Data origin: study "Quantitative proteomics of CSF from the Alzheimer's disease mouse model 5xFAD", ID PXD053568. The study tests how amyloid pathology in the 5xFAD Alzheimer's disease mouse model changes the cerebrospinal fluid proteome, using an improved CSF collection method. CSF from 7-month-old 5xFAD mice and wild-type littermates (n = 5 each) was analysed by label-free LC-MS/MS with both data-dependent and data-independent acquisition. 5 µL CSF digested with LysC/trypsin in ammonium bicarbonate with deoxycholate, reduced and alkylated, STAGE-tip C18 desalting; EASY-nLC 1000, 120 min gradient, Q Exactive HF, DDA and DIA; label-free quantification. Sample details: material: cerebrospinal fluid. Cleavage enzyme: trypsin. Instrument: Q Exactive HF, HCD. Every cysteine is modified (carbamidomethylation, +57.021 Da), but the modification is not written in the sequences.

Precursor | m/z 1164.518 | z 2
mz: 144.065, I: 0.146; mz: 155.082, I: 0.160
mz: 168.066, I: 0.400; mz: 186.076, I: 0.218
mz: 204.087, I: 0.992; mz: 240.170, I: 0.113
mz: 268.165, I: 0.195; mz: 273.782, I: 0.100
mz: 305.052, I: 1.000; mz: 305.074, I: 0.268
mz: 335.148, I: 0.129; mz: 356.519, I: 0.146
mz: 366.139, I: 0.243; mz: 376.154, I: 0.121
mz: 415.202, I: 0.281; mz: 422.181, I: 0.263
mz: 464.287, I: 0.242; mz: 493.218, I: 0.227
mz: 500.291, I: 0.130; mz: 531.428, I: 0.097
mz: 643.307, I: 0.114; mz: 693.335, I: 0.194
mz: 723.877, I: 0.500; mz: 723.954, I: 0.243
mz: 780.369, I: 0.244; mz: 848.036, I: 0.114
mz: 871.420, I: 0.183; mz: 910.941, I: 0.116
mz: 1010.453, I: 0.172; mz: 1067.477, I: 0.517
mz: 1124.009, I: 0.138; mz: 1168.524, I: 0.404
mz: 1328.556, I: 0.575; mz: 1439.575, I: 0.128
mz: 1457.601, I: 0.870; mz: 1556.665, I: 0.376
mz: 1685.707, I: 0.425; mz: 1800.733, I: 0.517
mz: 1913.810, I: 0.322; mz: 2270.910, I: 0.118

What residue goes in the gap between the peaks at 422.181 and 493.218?
The residue matching the gap of 71.037 is alanine (A), residue mass 71.037.

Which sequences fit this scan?
GPIM[Oxidation]LDEVECTGTESSLASCR
Conf.: 99%

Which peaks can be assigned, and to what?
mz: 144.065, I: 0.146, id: ?; mz: 155.082, I: 0.160, id: b2
mz: 168.066, I: 0.400, id: ?; mz: 186.076, I: 0.218, id: ?
mz: 204.087, I: 0.992, id: ?; mz: 240.170, I: 0.113, id: a3
mz: 268.165, I: 0.195, id: b3; mz: 273.782, I: 0.100, id: ?
mz: 305.052, I: 1.000, id: ?; mz: 305.074, I: 0.268, id: ?
mz: 335.148, I: 0.129, id: y2; mz: 356.519, I: 0.146, id: ?
mz: 366.139, I: 0.243, id: ?; mz: 376.154, I: 0.121, id: internal M[Oxidation]LD
mz: 415.202, I: 0.281, id: b4; mz: 422.181, I: 0.263, id: y3
mz: 464.287, I: 0.242, id: b5-64; mz: 493.218, I: 0.227, id: y4
mz: 500.291, I: 0.130, id: ?; mz: 531.428, I: 0.097, id: ?
mz: 643.307, I: 0.114, id: b6; mz: 693.335, I: 0.194, id: y6
mz: 723.877, I: 0.500, id: ?; mz: 723.954, I: 0.243, id: ?
mz: 780.369, I: 0.244, id: y7; mz: 848.036, I: 0.114, id: ?
mz: 871.420, I: 0.183, id: b8; mz: 910.941, I: 0.116, id: ?
mz: 1010.453, I: 0.172, id: y9; mz: 1067.477, I: 0.517, id: y10
mz: 1124.009, I: 0.138, id: ?; mz: 1168.524, I: 0.404, id: y11
mz: 1328.556, I: 0.575, id: y12; mz: 1439.575, I: 0.128, id: y13-18
mz: 1457.601, I: 0.870, id: y13; mz: 1556.665, I: 0.376, id: y14
mz: 1685.707, I: 0.425, id: y15; mz: 1800.733, I: 0.517, id: y16
mz: 1913.810, I: 0.322, id: y17; mz: 2270.910, I: 0.118, id: ?